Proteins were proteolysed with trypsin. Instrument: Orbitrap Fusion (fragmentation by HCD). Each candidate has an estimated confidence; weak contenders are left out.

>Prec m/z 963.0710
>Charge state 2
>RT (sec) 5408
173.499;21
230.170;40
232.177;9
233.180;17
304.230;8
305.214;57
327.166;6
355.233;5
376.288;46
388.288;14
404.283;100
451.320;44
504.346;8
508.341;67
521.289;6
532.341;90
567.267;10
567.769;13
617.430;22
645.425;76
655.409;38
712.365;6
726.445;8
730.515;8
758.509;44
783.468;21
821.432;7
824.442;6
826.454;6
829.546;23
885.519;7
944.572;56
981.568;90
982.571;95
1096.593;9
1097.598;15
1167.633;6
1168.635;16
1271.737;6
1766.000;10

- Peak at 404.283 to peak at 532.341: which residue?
  Spacing 128.058 -> glutamine (Q), residue mass 128.059.

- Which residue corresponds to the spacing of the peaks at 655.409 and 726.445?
  It works out to 71.036, which fits alanine (A) (residue mass 71.037).

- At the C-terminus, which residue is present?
  Lysine, symbol K.

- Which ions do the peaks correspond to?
    451.320 y1 +K(+304.21)
  508.341 y2 +G
  655.409 y3 +F
  726.445 y4 +A
  783.468 y5 +G
  981.568 y7 +PT
  1096.593 y8 +D
  1167.633 y9 +A
  404.283 b1 +(+304.21)-V
  532.341 b2 +Q
  645.425 b3 +L
  758.509 b4 +L
  829.546 b5 +A
  944.572 b6 +D
  376.288 a1
  504.346 a2
  617.430 a3
  730.515 a4
  327.166 PTGA internal
  355.233 QLL internal
  305.214 intact tag
  982.571 y7 isotope

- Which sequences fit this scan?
  (+304.21)-VQLLADPTGAFGK(+304.21) (confident, 99%)

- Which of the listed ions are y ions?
  y1, y2, y3, y4, y5, y7, y8 and y9.

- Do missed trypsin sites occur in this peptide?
  Zero missed sites.

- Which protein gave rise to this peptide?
  Peroxiredoxin-5, mitochondrial (Prdx5, Q9R063), residues 146 to 158.

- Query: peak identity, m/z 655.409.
  The annotation at m/z 655.409 is y3, which stands for the last 3 residues (FGK), charge 1+.